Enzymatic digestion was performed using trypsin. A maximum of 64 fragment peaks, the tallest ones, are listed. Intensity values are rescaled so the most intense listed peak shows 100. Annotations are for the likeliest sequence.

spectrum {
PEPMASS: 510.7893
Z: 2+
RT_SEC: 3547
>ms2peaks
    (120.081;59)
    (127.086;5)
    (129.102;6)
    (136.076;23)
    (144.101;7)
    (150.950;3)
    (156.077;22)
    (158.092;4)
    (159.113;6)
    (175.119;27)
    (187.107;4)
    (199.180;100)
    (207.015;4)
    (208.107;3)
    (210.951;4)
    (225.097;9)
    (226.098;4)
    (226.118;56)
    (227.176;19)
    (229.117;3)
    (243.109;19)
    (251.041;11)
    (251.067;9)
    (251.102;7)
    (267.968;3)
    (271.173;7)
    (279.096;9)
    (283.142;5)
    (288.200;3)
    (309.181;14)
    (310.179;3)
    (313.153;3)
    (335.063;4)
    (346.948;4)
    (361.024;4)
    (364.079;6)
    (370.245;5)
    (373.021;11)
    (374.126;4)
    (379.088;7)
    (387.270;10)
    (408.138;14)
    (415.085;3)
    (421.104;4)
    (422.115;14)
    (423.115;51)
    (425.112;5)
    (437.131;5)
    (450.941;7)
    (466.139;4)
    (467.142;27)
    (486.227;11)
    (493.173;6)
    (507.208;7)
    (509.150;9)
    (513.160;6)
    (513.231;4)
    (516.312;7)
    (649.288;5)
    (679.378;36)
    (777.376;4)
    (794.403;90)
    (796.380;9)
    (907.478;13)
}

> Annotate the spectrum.
136.076 (imm(Y)) | 158.092 (y1-NH3) | 175.119 (y1) | 199.180 (a2) | 227.176 (b2) | 229.117 (int. ID) | 251.102 (int. DY-CO) | 271.173 (y2-NH3) | 279.096 (int. DY) | 288.200 (y2) | 370.245 (y3-NH3) | 387.270 (y3) | 408.138 (int. DYE) | 507.208 (int. DYEV) | 516.312 (y4) | 679.378 (y5) | 777.376 (y6-NH3) | 794.403 (y6) | 907.478 (y7)

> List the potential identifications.
LIDYEVLR
Estimated confidence: 0.99
Next best: none close

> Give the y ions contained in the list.
y1, y2, y3, y4, y5, y6 and y7.

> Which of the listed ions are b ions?
b2.

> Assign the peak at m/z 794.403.
The ion y6 gives the peak at m/z 794.403; it corresponds to the last 6 residues (DYEVLR), charge 1+.

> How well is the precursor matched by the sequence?
The computed m/z is 510.7898; the error is therefore -1.1 ppm.